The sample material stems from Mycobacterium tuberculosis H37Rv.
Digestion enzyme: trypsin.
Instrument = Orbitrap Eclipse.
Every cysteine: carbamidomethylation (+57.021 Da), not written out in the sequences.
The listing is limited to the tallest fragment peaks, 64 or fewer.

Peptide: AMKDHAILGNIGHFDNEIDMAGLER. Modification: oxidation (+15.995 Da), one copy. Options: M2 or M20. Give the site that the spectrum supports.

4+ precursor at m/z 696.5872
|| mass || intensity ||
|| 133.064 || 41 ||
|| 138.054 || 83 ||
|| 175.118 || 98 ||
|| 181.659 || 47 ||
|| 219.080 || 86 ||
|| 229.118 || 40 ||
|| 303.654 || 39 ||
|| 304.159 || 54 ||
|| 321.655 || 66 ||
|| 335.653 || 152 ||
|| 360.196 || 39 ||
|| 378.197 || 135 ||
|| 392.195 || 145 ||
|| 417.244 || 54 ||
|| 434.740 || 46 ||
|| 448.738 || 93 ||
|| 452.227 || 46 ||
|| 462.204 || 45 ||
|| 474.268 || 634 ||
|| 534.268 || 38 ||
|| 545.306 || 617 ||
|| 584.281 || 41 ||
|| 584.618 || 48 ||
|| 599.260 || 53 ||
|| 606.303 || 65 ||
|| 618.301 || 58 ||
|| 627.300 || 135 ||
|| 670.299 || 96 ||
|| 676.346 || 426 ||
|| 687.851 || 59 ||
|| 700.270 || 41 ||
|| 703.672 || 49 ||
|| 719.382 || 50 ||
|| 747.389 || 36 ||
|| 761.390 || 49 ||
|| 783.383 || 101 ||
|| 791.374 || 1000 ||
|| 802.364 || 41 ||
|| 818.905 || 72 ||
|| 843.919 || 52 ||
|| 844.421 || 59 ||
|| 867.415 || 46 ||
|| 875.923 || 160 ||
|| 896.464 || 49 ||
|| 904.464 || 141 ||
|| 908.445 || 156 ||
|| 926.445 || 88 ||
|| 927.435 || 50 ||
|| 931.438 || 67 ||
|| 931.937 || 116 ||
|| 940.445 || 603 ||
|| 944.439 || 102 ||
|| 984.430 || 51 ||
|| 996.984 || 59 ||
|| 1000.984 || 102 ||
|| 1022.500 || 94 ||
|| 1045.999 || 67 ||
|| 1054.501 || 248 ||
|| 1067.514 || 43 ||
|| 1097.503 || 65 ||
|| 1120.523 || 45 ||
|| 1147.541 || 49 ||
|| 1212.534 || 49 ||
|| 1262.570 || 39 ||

The site is M2: AM(ox)KDHAILGNIGHFDNEIDMAGLER. Modification at M2 explains y6 at 676.346, y7 at 791.374 and b17^2 at 940.445; modification at M20 does not.

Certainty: 0.99
Fragment assignments: 175.118 [y1], 304.159 [y2], 417.244 [y3], 474.268 [y4], 545.306 [y5], 676.346 [y6], 791.374 [y7], 904.464 [y8], 1147.541 [y10], 1262.570 [y11], 802.364 [y14^2], 944.439 [y17^2], 1000.984 [y18^2], 219.080 [b2], 462.204 [b4], 599.260 [b5], 670.299 [b6], 335.653 [b6^2], 783.383 [b7], 392.195 [b7^2], 896.464 [b8], 448.738 [b8^2], 534.268 [b10^2], 687.851 [b13^2], 761.390 [b14^2], 818.905 [b15^2], 875.923 [b16^2], 584.281 [b16^3], 940.445 [b17^2], 627.300 [b17^3], 996.984 [b18^2], 1054.501 [b19^2], 606.303 [b6-CH4SO], 719.382 [b7-CH4SO], 867.415 [b16-NH3^2], 931.438 [b17-H2O^2], 931.937 [b17-NH3^2], 1045.999 [b19-NH3^2], 229.118 [int. ID], 452.227 [int. KDHA], 584.618 [b16^3 M+1]